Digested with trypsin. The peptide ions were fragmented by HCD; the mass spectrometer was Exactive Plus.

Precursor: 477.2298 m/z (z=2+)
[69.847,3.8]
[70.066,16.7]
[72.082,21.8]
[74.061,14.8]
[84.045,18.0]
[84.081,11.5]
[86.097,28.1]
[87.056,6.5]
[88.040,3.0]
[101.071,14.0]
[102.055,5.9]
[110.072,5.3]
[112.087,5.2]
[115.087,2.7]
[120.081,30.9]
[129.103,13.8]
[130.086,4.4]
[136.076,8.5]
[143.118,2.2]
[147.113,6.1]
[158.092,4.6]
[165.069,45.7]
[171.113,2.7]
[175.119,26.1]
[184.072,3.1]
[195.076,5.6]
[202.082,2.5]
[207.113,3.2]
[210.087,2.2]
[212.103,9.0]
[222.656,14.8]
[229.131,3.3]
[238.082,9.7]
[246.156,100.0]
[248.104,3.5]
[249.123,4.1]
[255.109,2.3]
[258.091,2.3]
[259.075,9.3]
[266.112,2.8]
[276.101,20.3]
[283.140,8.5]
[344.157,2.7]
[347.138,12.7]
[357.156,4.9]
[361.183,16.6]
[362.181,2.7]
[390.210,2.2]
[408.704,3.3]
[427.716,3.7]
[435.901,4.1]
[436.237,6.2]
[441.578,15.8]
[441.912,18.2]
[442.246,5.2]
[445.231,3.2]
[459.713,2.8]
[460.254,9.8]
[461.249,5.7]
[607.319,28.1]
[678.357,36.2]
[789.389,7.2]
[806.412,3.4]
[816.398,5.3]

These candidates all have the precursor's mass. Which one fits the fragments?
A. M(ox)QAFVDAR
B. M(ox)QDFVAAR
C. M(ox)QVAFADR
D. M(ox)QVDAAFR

The answer is A. b and y ions with a match: 9 for A, 5 for B, 5 for C and 4 for D.

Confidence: 0.99
Ion assignments: 246.156 -> y2, 678.357 -> y6, 120.081 -> imm(F), 607.319 -> y5, 175.119 -> y1, 72.082 -> imm(V), 276.101 -> b2, 84.045 -> imm(Q-17), 361.183 -> y3, 101.071 -> imm(Q), 347.138 -> b3, 460.254 -> y4, 259.075 -> b2-17, 212.103 -> b2-64, 283.140 -> b3-64, 789.389 -> y7-17, 112.087 -> imm(R-17), 158.092 -> y1-17, 248.104 -> a2, 806.412 -> y7, 229.131 -> y2-17, 445.231 -> parent-64^2+, 88.040 -> imm(D), 344.157 -> y3-17, 258.091 -> b2-18